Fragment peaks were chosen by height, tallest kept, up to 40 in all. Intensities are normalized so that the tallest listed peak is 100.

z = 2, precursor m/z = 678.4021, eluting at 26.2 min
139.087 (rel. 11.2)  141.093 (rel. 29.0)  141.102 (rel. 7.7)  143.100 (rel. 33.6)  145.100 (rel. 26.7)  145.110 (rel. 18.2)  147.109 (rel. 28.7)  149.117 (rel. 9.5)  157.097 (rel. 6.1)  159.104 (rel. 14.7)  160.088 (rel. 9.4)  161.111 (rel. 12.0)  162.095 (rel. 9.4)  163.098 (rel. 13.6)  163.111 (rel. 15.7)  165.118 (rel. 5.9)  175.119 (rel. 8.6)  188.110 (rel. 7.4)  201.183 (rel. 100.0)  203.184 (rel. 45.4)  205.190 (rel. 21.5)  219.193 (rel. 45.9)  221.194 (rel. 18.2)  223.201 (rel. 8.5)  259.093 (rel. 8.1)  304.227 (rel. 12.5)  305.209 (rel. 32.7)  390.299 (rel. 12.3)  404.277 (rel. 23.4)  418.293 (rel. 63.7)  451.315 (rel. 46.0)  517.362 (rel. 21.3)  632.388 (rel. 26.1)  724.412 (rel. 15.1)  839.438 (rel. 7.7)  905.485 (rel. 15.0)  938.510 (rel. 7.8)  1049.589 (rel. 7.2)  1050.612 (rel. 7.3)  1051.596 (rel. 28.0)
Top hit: [+304.2054]-LVDTGDK[+304.2054]
How sure: 0.95
Mods: an iTRAQ 8-plex tag on the N-terminus and an iTRAQ 8-plex tag on K7 | Explained intensity: 29% | Bonds covered: 4 of 6 | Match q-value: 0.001 | Organism: Homo sapiens | Order not fixed by the main ion series: T4-D6
Annotated peaks: 305.209 is whole tag, 390.299 is a1, 418.293 is b1, 451.315 is y1, 517.362 is b2, 632.388 is b3, 724.412 is y4, 839.438 is y5, 905.485 is b6, 938.510 is y6

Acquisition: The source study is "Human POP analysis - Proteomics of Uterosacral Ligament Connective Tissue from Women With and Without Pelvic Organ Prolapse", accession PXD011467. Organism: Homo sapiens. Conditions of this sample: material: uterosacral ligament connective tissue. The peptides come from proteins digested with trypsin. For these measurements the instrument was Q Exactive.